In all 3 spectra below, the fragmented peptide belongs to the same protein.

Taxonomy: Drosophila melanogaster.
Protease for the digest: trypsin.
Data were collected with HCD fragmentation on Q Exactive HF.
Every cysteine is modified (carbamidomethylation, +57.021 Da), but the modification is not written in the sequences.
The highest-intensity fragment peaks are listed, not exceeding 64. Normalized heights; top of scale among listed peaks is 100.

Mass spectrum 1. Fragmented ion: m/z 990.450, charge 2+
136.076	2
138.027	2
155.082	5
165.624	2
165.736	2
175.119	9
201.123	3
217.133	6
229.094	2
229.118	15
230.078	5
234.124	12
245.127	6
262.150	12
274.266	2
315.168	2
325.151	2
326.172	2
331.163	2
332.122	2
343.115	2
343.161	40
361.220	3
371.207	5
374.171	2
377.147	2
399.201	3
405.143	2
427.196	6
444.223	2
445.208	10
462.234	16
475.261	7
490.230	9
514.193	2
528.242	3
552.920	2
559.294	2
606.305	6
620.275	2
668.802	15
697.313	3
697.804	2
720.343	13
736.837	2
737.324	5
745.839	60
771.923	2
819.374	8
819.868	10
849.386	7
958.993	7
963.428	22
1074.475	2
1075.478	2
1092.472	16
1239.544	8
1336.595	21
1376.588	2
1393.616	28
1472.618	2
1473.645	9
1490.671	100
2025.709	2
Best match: LDNFPGPFENENMNVSR
Match probability: 0.99
Peaks accounted for:
136.076	2	n/a
138.027	2	n/a
155.082	5	internal-PG
165.624	2	n/a
165.736	2	n/a
175.119	9	y(1)
201.123	3	a(2)
217.133	6	n/a
229.094	2	n/a
229.118	15	b(2)
230.078	5	internal-DN
234.124	12	n/a
245.127	6	y(2)-NH3
262.150	12	y(2)
274.266	2	n/a
315.168	2	a(3)
325.151	2	b(3)-H2O
326.172	2	n/a
331.163	2	n/a
332.122	2	n/a
343.115	2	n/a
343.161	40	b(3)
361.220	3	y(3)
371.207	5	n/a
374.171	2	internal-PFE
377.147	2	internal-DNF
399.201	3	internal-FPGP
405.143	2	n/a
427.196	6	n/a
444.223	2	n/a
445.208	10	n/a
462.234	16	a(4)
475.261	7	y(4)
490.230	9	b(4)
514.193	2	n/a
528.242	3	internal-PGPFE
552.920	2	n/a
559.294	2	n/a
606.305	6	y(5)
620.275	2	y(10)++
668.802	15	y(11)++
697.313	3	y(12)++
697.804	2	n/a
720.343	13	y(6)
736.837	2	y(13)-H2O++
737.324	5	y(13)-NH3++
745.839	60	y(13)++
771.923	2	n/a
819.374	8	y(14)++
819.868	10	y(14)++ M+1
849.386	7	y(7)
958.993	7	n/a
963.428	22	y(8)
1074.475	2	n/a
1075.478	2	n/a
1092.472	16	y(9)
1239.544	8	y(10)
1336.595	21	y(11)
1376.588	2	y(12)-NH3
1393.616	28	y(12)
1472.618	2	n/a
1473.645	9	y(13)-NH3
1490.671	100	y(13)
2025.709	2	n/a

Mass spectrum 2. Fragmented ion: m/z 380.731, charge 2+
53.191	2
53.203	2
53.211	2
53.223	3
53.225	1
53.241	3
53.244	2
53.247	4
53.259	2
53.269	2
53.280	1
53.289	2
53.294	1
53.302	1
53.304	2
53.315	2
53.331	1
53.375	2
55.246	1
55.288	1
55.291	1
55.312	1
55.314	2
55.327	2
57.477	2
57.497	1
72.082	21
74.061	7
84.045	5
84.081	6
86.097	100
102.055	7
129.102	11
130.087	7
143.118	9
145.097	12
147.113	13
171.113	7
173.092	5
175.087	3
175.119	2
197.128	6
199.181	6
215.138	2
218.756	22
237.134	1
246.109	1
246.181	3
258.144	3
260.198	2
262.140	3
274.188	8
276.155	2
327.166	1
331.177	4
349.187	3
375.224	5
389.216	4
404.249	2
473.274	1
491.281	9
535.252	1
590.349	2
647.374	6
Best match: LGVSGTVK
Match probability: 0.99
Peaks accounted for:
53.191	2	n/a
53.203	2	n/a
53.211	2	n/a
53.223	3	n/a
53.225	1	n/a
53.241	3	n/a
53.244	2	n/a
53.247	4	n/a
53.259	2	n/a
53.269	2	n/a
53.280	1	n/a
53.289	2	n/a
53.294	1	n/a
53.302	1	n/a
53.304	2	n/a
53.315	2	n/a
53.331	1	n/a
53.375	2	n/a
55.246	1	n/a
55.288	1	n/a
55.291	1	n/a
55.312	1	n/a
55.314	2	n/a
55.327	2	n/a
57.477	2	n/a
57.497	1	n/a
72.082	21	immonium V
74.061	7	immonium T
84.045	5	n/a
84.081	6	immonium K-NH3
86.097	100	immonium L/I
102.055	7	n/a
129.102	11	y(1)-H2O
130.087	7	y(1)-NH3
143.118	9	a(2)
145.097	12	n/a
147.113	13	y(1)
171.113	7	b(2)
173.092	5	n/a
175.087	3	n/a
175.119	2	n/a
197.128	6	n/a
199.181	6	n/a
215.138	2	n/a
218.756	22	n/a
237.134	1	n/a
246.109	1	internal-SGT
246.181	3	y(2)
258.144	3	internal-GTV
260.198	2	n/a
262.140	3	n/a
274.188	8	n/a
276.155	2	n/a
327.166	1	n/a
331.177	4	n/a
349.187	3	n/a
375.224	5	n/a
389.216	4	n/a
404.249	2	y(4)
473.274	1	y(5)-H2O
491.281	9	y(5)
535.252	1	n/a
590.349	2	y(6)
647.374	6	y(7)

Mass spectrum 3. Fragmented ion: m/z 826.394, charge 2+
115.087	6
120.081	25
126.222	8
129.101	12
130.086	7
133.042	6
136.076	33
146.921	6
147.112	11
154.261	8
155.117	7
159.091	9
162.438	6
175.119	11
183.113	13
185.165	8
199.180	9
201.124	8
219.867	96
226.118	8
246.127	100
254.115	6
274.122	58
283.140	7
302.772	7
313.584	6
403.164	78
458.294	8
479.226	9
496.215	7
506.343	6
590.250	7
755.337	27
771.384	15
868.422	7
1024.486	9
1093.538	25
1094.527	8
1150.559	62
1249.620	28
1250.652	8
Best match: CLEVGPQLFESMNK
Match probability: 0.99
Peaks accounted for:
115.087	6	n/a
120.081	25	immonium F
126.222	8	n/a
129.101	12	y(1)-H2O
130.086	7	y(1)-NH3
133.042	6	a(1)
136.076	33	n/a
146.921	6	n/a
147.112	11	y(1)
154.261	8	n/a
155.117	7	n/a
159.091	9	n/a
162.438	6	n/a
175.119	11	n/a
183.113	13	n/a
185.165	8	n/a
199.180	9	n/a
201.124	8	n/a
219.867	96	n/a
226.118	8	internal-PQ
246.127	100	a(2)
254.115	6	n/a
274.122	58	b(2)
283.140	7	internal-GPQ
302.772	7	n/a
313.584	6	n/a
403.164	78	b(3)
458.294	8	n/a
479.226	9	y(4)
496.215	7	n/a
506.343	6	n/a
590.250	7	n/a
755.337	27	y(6)
771.384	15	n/a
868.422	7	y(7)
1024.486	9	n/a
1093.538	25	y(9)
1094.527	8	n/a
1150.559	62	y(10)
1249.620	28	y(11)
1250.652	8	n/a

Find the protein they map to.
GH20802p (Dmel\CG2233, Q9W3L4).

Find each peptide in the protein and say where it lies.
CLEVGPQLFESMNK (114-127), LGVSGTVK (279-286), LDNFPGPFENENMNVSR (391-407).

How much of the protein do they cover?
39 of 414 residues (9%).